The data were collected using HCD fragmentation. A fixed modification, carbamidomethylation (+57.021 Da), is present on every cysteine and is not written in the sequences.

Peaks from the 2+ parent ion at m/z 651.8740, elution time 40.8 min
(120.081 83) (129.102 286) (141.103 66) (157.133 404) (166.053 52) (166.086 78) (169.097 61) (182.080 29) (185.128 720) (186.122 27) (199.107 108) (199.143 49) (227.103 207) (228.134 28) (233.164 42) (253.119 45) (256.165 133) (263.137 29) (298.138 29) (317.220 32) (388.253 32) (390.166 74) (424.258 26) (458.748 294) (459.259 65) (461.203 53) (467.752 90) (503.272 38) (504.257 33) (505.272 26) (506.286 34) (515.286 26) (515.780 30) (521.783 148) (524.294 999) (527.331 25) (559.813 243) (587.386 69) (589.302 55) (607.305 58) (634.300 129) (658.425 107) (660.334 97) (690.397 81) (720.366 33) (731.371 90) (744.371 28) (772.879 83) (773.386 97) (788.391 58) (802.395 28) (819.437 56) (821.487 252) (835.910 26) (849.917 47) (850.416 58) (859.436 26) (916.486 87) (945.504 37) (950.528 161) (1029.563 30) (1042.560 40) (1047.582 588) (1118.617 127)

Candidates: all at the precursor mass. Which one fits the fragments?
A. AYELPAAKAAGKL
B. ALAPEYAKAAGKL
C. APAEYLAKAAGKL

B - ALAPEYAKAAGKL.

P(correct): 99%
Marked peaks: 524.294 = y10 2+, 185.128 = b2, 1047.582 = y10, 157.133 = a2, 821.487 = y8, 559.813 = y11 2+, 227.103 = PE internal, 950.528 = y9, 256.165 = b3, 1118.617 = y11, 199.107 = PE-CO internal, 658.425 = y7, 660.334 = PEYAKA internal, 390.166 = PEY internal, 587.386 = y6, 141.103 = AP-CO internal, 169.097 = AP internal, 461.203 = APEY internal, 388.253 = y4, 317.220 = y3, 515.780 = y10-NH3 2+, 1029.563 = y10-H2O, 298.138 = APE internal, 186.122 = GK internal, 515.286 = y10-H2O 2+